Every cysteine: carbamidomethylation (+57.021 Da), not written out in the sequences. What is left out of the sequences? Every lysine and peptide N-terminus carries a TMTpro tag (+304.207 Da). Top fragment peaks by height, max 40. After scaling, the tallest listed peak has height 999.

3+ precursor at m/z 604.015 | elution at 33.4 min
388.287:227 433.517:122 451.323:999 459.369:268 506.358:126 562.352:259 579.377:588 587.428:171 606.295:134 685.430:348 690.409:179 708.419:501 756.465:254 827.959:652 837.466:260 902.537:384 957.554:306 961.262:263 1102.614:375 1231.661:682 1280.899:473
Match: RLQAEAEEQK - 99%
PTMs: only the fixed ones; Theoretical neutral mass: 1809.0242 Da; Intensity explained: 64%; Bond coverage: 5 of 9; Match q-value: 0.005; Protein: LIM domain only protein 7 (LMO7, Q8WWI1); Order not shown by the fragments: R1-E5
Fragment annotation:
y(1)+ 451.32
y(2)+ 579.38
y(3)+ 708.42
y(4)+ 837.47
b(5)+ 902.54
b(7)+ 1102.61
b(8)+ 1231.66
y(2)-NH3+ 562.35
y(3)-H2O+ 690.41
b(3)-NH3+ 685.43
b(4)-NH3+ 756.47

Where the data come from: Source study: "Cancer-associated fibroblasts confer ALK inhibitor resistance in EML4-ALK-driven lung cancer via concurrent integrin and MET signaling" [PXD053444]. The sample originates from Homo sapiens. Recorded for this sample: run type: fraction series; extract: whole proteome (no phospho-enrichment); tmt channels: vehicle (DMSO) or ALK inhibitor (AL1), monoculture or coculture with fibroblasts, 4 replicates each; fraction: 10. Digestion protease: trypsin. MS/MS acquired on Q Exactive.